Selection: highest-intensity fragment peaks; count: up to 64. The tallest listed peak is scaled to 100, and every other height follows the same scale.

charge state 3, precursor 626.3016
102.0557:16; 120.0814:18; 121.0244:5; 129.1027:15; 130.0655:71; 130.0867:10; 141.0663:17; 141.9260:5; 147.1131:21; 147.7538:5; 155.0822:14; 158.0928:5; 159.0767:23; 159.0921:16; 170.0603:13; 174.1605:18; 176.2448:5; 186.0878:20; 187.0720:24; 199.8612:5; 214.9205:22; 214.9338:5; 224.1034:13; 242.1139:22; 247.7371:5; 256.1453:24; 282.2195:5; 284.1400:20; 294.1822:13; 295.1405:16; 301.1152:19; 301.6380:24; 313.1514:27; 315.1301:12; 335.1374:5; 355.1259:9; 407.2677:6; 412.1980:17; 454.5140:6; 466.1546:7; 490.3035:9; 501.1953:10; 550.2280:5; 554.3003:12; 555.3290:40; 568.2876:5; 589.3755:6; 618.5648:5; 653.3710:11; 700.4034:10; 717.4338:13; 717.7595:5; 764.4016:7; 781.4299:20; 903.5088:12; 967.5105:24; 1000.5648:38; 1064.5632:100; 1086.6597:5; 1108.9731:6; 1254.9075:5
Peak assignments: 147.1131 is y1 +K, 294.1822 is y2 +F, 407.2677 is y3 +L, 554.3003 is y4 +M[Oxidation], 653.3710 is y5 +V, 781.4299 is y6 +Q, 967.5105 is y7 +W, 1064.5632 is y8 +P, 187.0720 is b2 +GE, 301.1152 is b3 +N, 501.1953 is b5 +AE, 129.1027 is y1-H2O, 130.0867 is y1-NH3, 490.3035 is y4-CH4SO, 589.3755 is y5-CH4SO, 717.4338 is y6-CH4SO, 764.4016 is y6-NH3, 903.5088 is y7-CH4SO, 1000.5648 is y8-CH4SO, 355.1259 is b4-NH3, 159.0767 is a2, 224.1034 is int. PGS-H2O, 242.1139 is int. PGS, 313.1514 is int. PGSA, 315.1301 is int. ENA, 412.1980 is int. PWQ, 102.0557 is Imm-E, 120.0814 is Imm-F, 159.0921 is Imm-W
Assignment: GENAEPGSAPWQVM[Oxidation]LFK - 99%
Formula: C84H125N21O26S
Calculated mass: 1875.8825 Da
Intensity explained: 57%
Backbone bonds with an ion: 11 of 16
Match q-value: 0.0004
Neutral mass: 1875.883 Da
Order not shown by the fragments: G1-E2, A4-E5, P6-A9

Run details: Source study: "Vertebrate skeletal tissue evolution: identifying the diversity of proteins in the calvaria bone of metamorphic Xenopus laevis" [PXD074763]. The sample comes from Xenopus laevis. Stage NF60 calvaria cleaned with collagenase/trypsin and dried, chondroitinase-treated, then extracted sequentially with 4 M guanidine (E1) and 0.5 M EDTA (E2). SP3 cleanup and trypsin digestion, reversed-phase nanoLC on UltiMate 3000 with Q Exactive HF-X, HCD. Sample conditions: material: calvaria bone (frontoparietal); time: stage NF60 (metamorphic tadpole). The digest was prepared with trypsin. Analysis was carried out on Q Exactive HF-X. The software merged each recognised isotope cluster into one peak at charge 1.